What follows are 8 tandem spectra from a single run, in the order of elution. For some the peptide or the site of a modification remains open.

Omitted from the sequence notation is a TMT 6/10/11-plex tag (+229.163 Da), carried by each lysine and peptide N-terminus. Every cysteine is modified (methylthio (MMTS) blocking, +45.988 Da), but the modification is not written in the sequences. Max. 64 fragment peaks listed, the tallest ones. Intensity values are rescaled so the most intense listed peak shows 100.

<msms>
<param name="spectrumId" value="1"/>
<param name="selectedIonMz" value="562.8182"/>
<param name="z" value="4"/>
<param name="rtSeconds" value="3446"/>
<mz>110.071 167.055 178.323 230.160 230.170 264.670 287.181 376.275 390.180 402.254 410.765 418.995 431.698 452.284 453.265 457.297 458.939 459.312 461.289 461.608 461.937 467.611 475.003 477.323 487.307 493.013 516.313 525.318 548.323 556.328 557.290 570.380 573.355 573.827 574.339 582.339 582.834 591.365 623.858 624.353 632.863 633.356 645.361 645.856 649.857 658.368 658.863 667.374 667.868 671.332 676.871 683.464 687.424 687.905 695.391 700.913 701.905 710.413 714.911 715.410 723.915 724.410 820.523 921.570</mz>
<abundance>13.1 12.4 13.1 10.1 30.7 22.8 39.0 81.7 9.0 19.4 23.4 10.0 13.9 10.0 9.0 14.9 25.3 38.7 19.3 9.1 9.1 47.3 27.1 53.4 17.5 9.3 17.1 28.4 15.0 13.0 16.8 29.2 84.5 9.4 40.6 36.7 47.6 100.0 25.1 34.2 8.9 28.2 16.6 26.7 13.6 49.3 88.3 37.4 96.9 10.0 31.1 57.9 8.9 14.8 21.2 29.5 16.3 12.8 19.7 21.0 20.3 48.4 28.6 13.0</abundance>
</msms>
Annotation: y1 at 376.275, y2 at 477.323, y3 at 591.365, b2 at 457.297, b3 at 570.380, b4 at 683.464, b5 at 820.523, b5++ at 410.765, b6 at 921.570, b6++ at 461.289, b7++ at 525.318, b8++ at 582.339, b9++ at 632.863, y2-H2O at 459.312, y2-H2O++ at 230.160, y3-H2O at 573.355, y3-NH3 at 574.339, y3-H2O++ at 287.181, y4-NH3 at 687.424, b5-NH3++ at 402.254, b6-H2O++ at 452.284, b7-H2O++ at 516.313, b8-NH3++ at 573.827, b9-H2O++ at 623.858, b9-NH3++ at 624.353, b10-H3PO4++ at 667.374, b11-H3PO4++ at 723.915, imm. H at 110.071, intact tag at 230.170
Sequence: VQLLHTQNTS(+79.97)LINTK (uncertain); or VQLLHTQNT(+79.97)SLINTK (outside chance)
The doubt is over which residue is modified.
Observed mass: 2247.244 Da

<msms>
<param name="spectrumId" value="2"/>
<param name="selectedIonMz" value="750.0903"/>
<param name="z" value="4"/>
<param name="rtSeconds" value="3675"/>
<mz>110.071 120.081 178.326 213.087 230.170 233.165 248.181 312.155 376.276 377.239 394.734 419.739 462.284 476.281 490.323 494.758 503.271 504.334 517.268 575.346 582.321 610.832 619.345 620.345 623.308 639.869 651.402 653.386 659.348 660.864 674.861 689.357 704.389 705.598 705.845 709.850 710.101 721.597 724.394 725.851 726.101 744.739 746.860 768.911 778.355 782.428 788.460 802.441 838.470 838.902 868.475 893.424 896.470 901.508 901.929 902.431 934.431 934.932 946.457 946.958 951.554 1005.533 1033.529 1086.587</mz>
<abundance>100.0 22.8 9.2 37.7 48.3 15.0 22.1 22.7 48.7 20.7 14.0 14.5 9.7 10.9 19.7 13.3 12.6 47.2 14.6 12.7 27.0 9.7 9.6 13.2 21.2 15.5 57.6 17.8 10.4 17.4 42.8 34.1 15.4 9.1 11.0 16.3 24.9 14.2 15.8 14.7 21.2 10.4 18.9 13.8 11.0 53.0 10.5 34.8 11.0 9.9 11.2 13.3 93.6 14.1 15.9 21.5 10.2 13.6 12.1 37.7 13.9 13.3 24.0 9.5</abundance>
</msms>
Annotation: y1 at 376.276, y2 at 504.334, y3 at 651.402, y4 at 788.460, y4++ at 394.734, b1 at 377.239, b2 at 490.323, b3 at 653.386, b4 at 782.428, b5 at 896.470, b6 at 1033.529, b6++ at 517.268, b8++ at 623.308, y11-H3PO4++ at 778.355, a5 at 868.475, a6 at 1005.533, internal PD at 213.087, internal PDV at 312.155, imm. H at 110.071, imm. F at 120.081, intact tag at 230.170
Sequence: FIYENHPDVFS(+79.97)DSSM(+15.99)DHFQK (uncertain); or FIYENHPDVFSDS(+79.97)SM(+15.99)DHFQK (outside chance); or FIYENHPDVFSDSS(+79.97)M(+15.99)DHFQK (outside chance)
The doubt is over which residue is modified.
Observed mass: 2996.332 Da

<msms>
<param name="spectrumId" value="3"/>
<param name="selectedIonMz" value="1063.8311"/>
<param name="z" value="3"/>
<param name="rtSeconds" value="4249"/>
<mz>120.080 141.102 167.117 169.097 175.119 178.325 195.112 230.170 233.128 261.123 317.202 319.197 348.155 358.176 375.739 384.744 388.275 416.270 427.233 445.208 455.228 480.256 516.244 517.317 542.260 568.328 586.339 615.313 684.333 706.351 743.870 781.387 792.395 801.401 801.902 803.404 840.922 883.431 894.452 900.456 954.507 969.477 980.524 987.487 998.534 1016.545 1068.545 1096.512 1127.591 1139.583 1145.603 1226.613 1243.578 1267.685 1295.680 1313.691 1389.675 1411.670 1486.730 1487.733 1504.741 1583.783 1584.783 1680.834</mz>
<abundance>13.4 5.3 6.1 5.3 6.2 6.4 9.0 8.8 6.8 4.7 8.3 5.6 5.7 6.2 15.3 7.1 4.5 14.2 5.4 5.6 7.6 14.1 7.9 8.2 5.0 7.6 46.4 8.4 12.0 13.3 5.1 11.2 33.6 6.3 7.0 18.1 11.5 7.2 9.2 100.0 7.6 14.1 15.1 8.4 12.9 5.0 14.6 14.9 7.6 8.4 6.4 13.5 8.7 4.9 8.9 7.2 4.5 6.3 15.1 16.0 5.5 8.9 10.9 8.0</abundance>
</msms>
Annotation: y1 at 175.119, y4 at 480.256, y6 at 706.351, y7 at 803.404, y8 at 900.456, b1 at 317.202, b2 at 416.270, b3 at 517.317, b6 at 894.452, b8 at 1096.512, b9 at 1243.578, b11 at 1411.670, y8-NH3 at 883.431, y9-H3PO4 at 969.477, y10-H3PO4 at 1068.545, y11-H3PO4 at 1139.583, y12-H3PO4 at 1226.613, y13-H3PO4 at 1389.675, y14-H3PO4 at 1486.730, y14-H3PO4++ at 743.870, y15-H3PO4 at 1583.783, y15-H3PO4++ at 792.395, y16-H3PO4 at 1680.834, y16-H3PO4++ at 840.922, b4-H3PO4 at 586.339, b8-H3PO4 at 998.534, b9-H3PO4 at 1145.603, b11-H3PO4 at 1313.691, a2 at 388.275, internal PA-CO at 141.102, internal PP-CO at 167.117, internal PA at 169.097, internal PP at 195.112, internal PY-CO at 233.128, internal PY at 261.123, internal PYS at 348.155, internal PPY at 358.176, internal PPYS at 445.208, internal PPPY at 455.228, internal PPYSA at 516.244, internal PPPYS at 542.260, internal PPYSAV at 615.313, imm. F at 120.080, intact tag at 230.170, y14-H3PO4 13C at 1487.733, y15-H3PO4 13C at 1584.783
Sequence: SVTS(+79.97)PISDFPAPPPYSAVS(+79.97)PPPEAFSR (secure)
Precursor mass error: +0.1 ppm
Share of listed intensity explained: 80%
Observed mass: 3188.471 Da

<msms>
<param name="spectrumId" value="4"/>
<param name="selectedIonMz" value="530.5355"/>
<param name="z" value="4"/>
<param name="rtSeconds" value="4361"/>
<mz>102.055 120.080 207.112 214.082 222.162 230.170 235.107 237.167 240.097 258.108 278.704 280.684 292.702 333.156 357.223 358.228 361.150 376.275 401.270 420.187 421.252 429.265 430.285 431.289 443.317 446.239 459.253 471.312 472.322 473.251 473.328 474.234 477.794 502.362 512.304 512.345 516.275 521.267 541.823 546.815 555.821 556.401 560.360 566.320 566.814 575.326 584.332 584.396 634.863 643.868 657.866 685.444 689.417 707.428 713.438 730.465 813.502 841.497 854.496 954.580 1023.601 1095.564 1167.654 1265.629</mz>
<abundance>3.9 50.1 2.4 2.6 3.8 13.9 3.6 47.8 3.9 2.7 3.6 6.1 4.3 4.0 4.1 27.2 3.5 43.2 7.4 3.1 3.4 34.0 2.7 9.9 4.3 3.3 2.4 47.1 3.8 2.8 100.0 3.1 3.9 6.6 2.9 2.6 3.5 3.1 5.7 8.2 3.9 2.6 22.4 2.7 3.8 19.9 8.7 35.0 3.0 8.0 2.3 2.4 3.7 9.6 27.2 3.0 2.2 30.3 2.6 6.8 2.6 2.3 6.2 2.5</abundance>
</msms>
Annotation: y1 at 376.275, y2 at 473.328, y2++ at 237.167, y3 at 560.360, y3++ at 280.684, y4 at 707.428, y5 at 854.496, b1 at 358.228, b2 at 471.312, b3 at 584.396, b4 at 713.438, b5 at 841.497, b6 at 954.580, b9 at 1265.629, y4-H2O at 689.417, b7-H3PO4 at 1023.601, b9-H3PO4 at 1167.654, a2 at 443.317, a3 at 556.401, a4 at 685.444, a5 at 813.502, internal FS-CO at 207.112, internal FS at 235.107, internal EQ-H2O at 240.097, internal EQ at 258.108, imm. E at 102.055, imm. F at 120.080, intact tag at 230.170
Sequence: QIIEQLS(+79.97)SGFFSPK (probable); or QIIEQLSS(+79.97)GFFSPK (outside chance)
The doubt is over which residue is modified.
Precursor mass error: -1.8 ppm
Share of listed intensity explained: 72%
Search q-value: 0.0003
Observed mass: 2118.113 Da

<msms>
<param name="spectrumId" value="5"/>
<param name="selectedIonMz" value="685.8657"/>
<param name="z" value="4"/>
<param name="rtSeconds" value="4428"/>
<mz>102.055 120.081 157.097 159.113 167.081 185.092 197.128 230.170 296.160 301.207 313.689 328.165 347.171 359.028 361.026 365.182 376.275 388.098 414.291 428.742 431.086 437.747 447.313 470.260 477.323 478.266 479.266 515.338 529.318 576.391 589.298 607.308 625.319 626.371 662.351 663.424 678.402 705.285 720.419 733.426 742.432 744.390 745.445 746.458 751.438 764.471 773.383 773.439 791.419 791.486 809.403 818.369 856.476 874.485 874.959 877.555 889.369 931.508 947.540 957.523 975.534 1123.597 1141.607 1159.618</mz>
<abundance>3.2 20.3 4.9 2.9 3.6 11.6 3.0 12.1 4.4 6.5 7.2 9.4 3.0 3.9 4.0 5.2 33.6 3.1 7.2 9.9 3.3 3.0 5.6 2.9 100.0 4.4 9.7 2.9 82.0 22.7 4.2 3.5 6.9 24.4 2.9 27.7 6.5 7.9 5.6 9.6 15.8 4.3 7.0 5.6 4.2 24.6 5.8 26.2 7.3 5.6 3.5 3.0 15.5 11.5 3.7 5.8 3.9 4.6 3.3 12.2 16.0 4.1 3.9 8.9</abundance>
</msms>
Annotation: y1 at 376.275, y2 at 477.323, y3 at 576.391, y4 at 663.424, y5 at 764.471, y6 at 877.555, y12++ at 791.419, b1 at 301.207, b2 at 414.291, b3 at 529.318, b4 at 626.371, b5 at 773.439, b6 at 874.485, b7 at 975.534, b9 at 1159.618, y5-H2O at 746.458, y12-H3PO4++ at 742.432, b6-H2O at 856.476, b7-H2O at 957.523, b9-H2O at 1141.607, a5 at 745.445, a7 at 947.540, internal PS-CO at 157.097, internal PS-H2O at 167.081, internal PS at 185.092, internal PPT at 296.160, internal PPTS(+79.97)LE at 705.285, imm. E at 102.055, imm. F at 120.081, intact tag at 230.170
Sequence: ALDPFTTPSPPTS(+79.97)LEITSVTK (favoured); or ALDPFTTPSPPT(+79.97)SLEITSVTK (outside chance)
The doubt is over which residue is modified.
Observed mass: 2739.434 Da

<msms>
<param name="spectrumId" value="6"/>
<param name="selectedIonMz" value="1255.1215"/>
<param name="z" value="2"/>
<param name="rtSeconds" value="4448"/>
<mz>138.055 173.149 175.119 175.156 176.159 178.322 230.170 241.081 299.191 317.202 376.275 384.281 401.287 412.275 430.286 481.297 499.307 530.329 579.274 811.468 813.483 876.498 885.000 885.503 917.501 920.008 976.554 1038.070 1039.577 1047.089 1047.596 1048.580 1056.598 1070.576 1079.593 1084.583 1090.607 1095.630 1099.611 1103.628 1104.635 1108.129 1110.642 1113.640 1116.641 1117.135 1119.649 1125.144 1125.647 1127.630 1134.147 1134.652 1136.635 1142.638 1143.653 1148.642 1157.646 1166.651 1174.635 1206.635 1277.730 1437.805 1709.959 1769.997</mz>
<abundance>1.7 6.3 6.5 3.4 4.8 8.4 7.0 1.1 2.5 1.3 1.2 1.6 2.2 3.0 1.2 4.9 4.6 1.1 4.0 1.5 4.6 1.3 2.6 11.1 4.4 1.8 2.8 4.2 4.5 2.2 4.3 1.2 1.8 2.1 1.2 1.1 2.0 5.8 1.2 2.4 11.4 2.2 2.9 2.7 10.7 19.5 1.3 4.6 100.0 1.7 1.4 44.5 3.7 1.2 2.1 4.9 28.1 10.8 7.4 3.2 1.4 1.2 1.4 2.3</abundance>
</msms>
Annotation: y1 at 175.119, y3 at 401.287, y4 at 530.329, y7 at 813.483, b1 at 317.202, b2 at 430.286, b2-H2O at 412.275, b3-H3PO4 at 499.307, b3-H2O at 579.274, intact tag at 230.170
Sequence: SLS(+79.97)PTY(+79.97)IELM(+15.99)RPVSELIR (favoured); or SLS(+79.97)PT(+79.97)YIELM(+15.99)RPVSELIR (outside chance)
The doubt is over which residue is modified.
Observed mass: 2508.228 Da

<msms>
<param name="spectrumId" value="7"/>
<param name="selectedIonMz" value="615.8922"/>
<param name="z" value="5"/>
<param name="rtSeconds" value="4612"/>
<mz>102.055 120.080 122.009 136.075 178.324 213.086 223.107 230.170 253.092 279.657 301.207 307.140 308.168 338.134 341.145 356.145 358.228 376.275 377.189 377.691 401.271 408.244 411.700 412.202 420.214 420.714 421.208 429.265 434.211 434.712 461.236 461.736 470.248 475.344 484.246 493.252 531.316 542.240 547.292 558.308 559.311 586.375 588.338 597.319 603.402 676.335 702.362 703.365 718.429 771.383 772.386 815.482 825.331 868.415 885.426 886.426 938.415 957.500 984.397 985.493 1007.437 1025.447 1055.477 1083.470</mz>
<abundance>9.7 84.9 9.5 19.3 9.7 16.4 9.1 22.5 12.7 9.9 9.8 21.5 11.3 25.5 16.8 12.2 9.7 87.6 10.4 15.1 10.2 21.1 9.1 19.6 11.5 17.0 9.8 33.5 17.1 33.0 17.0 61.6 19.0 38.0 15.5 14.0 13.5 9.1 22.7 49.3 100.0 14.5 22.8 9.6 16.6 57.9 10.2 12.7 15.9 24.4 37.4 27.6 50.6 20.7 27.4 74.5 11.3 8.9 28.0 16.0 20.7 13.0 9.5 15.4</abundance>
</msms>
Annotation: y1 at 376.275, y2 at 475.344, y3 at 603.402, y4 at 718.429, y5 at 815.482, y5++ at 408.244, b3 at 547.292, b4 at 676.335, b5 at 825.331, b6 at 938.415, b7 at 1025.447, y3-NH3 at 586.375, b7-H2O at 1007.437, internal PDQ at 341.145, imm. E at 102.055, imm. F at 120.080, imm. Y at 136.075, intact tag at 230.170
Sequence: STEECLSY(+79.97)FGVSETTGLTPDQVK (outside chance); or STEECLSYFGVS(+79.97)ETTGLTPDQVK (outside chance); or STEECLSYFGVSETTGLT(+79.97)PDQVK (outside chance); or STEECLSYFGVSET(+79.97)TGLTPDQVK (outside chance)
The doubt is over which residue is modified.
Observed mass: 3074.425 Da

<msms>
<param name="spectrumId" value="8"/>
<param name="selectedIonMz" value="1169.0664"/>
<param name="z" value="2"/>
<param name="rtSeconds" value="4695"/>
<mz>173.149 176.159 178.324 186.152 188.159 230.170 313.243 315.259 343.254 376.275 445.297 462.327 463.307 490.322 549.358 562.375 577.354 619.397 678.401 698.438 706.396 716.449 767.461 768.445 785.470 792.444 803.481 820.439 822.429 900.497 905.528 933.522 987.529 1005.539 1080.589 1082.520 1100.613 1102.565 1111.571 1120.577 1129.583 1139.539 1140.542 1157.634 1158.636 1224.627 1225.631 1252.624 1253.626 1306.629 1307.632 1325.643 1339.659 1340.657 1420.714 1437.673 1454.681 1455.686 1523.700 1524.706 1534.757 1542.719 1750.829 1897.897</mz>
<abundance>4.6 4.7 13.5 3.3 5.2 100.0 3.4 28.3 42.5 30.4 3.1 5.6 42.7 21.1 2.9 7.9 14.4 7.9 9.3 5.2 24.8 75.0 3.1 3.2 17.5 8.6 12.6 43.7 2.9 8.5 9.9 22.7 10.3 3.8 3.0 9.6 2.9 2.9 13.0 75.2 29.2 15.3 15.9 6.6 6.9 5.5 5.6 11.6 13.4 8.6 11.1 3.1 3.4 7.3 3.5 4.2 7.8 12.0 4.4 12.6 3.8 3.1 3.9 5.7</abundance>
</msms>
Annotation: y1 at 376.275, y2 at 463.307, y3 at 562.375, y4 at 619.397, y5 at 716.449, b1 at 343.254, b2 at 490.322, b3 at 577.354, b4 at 706.396, b5 at 820.439, b6 at 933.522, b7 at 1082.520, b8 at 1139.539, b9 at 1252.624, b10 at 1339.659, b11 at 1454.681, y2-H2O at 445.297, y5-H2O at 698.438, y6-H3PO4 at 785.470, y7-H3PO4 at 900.497, y8-H3PO4 at 987.529, y9-H3PO4 at 1100.613, y10-H3PO4 at 1157.634, y11-H3PO4 at 1306.629, b12-H3PO4 at 1523.700, a1 at 315.259, a2 at 462.327, a3 at 549.358, a4 at 678.401, a5 at 792.444, a6 at 905.528, a9 at 1224.627, intact tag at 230.170, b8 13C at 1140.542, y10-H3PO4 13C at 1158.636, a9 13C at 1225.631, b9 13C at 1253.626, y11-H3PO4 13C at 1307.632, b11 13C at 1455.686
Sequence: IFSENICGLSDS(+79.97)PGVSK (secure)
Precursor mass error: -0.7 ppm
Share of listed intensity explained: 75%
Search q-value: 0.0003
Observed mass: 2336.118 Da

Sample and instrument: The sample comes from Mus musculus. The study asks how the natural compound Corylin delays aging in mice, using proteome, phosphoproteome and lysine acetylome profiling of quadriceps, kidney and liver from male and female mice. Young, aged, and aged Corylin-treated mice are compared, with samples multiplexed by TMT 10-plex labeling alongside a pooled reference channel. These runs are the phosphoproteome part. Experimental condition: strain: C57BL/6J; material: quadriceps muscle; extract: TiO2 phosphopeptide enrichment (acetyl-lysine flow-through); sex: female; mixed groups: young, aged, aged + Corylin, pooled reference. Digested with trypsin. The mass spectrometer used for acquisition was Orbitrap Fusion Lumos.